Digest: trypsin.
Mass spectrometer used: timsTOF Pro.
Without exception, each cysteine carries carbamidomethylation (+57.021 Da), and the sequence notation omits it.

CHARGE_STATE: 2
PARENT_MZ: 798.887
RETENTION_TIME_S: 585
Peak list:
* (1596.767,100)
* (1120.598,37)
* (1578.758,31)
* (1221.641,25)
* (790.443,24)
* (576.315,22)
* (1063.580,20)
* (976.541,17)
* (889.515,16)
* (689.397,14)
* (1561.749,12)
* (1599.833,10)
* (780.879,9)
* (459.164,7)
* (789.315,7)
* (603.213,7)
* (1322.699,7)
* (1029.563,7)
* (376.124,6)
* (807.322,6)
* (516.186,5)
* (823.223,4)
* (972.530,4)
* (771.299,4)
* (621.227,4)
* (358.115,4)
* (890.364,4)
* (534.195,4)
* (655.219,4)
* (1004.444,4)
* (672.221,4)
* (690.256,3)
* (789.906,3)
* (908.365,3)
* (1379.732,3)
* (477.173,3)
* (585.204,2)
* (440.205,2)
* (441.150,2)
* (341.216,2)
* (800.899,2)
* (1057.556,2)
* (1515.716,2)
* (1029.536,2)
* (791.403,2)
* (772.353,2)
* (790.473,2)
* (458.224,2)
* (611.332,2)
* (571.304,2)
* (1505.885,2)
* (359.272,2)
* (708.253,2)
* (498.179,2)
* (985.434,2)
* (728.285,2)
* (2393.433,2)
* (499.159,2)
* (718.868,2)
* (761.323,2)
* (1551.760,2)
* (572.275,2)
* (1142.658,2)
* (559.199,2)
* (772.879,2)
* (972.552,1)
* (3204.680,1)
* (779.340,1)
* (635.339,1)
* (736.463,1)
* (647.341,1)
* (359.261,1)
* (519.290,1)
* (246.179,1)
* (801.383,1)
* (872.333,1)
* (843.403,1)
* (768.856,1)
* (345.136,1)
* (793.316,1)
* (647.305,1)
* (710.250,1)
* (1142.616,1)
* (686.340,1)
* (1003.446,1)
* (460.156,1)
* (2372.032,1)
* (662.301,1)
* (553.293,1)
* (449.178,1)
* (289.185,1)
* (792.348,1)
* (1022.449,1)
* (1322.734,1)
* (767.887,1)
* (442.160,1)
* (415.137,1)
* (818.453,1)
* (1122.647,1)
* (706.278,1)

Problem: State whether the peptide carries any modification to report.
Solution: No, none to report.

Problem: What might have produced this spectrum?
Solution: CGGTTGSSVTLGCLVK
Conf.: 99%

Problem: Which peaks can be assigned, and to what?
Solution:
246.179,y2+ +VK
359.261,y3+ +L
519.290,y4+ +C
576.315,y5+ +G
689.397,y6+ +L
790.443,y7+ +T
889.515,y8+ +V
976.541,y9+ +S
1063.580,y10+ +S
1120.598,y11+ +G
1221.641,y12+ +T
611.332,y12++
1322.699,y13+ +T
1379.732,y14+ +G
718.868,y15++ +G
376.124,b4+
477.173,b5+ +T
534.195,b6+ +G
621.227,b7+ +S
708.253,b8+ +S
807.322,b9+ +V
908.365,b10+ +T
358.115,b4-H2O+
459.164,b5-H2O+
516.186,b6-H2O+
603.213,b7-H2O+
690.256,b8-H2O+
789.315,b9-H2O+
890.364,b10-H2O+
1003.446,b11-H2O+
449.178,a5+
1596.767,parent+

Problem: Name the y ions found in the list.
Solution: y2, y3, y4, y5, y6, y7, y8, y9, y10, y11, y12, y13, y14 and y15.